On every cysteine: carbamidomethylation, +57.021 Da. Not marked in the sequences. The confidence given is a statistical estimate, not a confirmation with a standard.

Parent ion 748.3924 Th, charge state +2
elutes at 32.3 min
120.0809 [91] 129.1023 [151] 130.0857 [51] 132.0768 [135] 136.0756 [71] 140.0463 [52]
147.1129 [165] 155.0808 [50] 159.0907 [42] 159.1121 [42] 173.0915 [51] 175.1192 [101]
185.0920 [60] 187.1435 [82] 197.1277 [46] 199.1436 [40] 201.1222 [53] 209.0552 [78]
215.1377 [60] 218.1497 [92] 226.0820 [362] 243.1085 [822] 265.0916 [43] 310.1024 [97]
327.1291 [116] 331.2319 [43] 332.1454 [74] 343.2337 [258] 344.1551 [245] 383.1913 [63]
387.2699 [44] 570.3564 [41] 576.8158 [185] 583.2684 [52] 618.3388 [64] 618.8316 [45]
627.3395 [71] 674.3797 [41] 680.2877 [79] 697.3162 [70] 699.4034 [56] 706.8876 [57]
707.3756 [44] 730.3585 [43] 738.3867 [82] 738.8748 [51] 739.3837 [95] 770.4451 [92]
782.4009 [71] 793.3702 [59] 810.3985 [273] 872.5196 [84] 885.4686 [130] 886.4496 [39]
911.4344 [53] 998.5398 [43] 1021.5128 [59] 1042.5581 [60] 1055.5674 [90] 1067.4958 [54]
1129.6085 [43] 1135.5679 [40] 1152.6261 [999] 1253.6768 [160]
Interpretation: NQTPGLDAENIPVK
Confidence: 99%
PTMs: none; Calculated mass: 1494.7678 Da; Mass error: +1.6 ppm; Share of listed intensity explained: 63%; Order not shown by the fragments: N1-Q2, N10-I11, P12-V13
Matched peaks: 129.1023 = y1-H2O, 130.0857 = y1-NH3, 147.1129 = y1, 155.0808 = PG internal, 197.1277 = PV internal, 226.0820 = b2-NH3, 243.1085 = b2, 327.1291 = b3-NH3, 343.2337 = y3, 344.1551 = b3, 383.1913 = PGLD internal, 570.3564 = y5, 576.8158 = y11^2, 583.2684 = PGLDAE internal, 618.3388 = y12-H2O^2, 618.8316 = y12-NH3^2, 627.3395 = y12^2, 699.4034 = y6, 739.3837 = prec-H2O^2, 770.4451 = y7, 885.4686 = y8, 998.5398 = y9, 1055.5674 = y10, 1152.6261 = y11, 1253.6768 = y12

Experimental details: The proteins had been digested by trypsin. The method of fragmentation was HCD.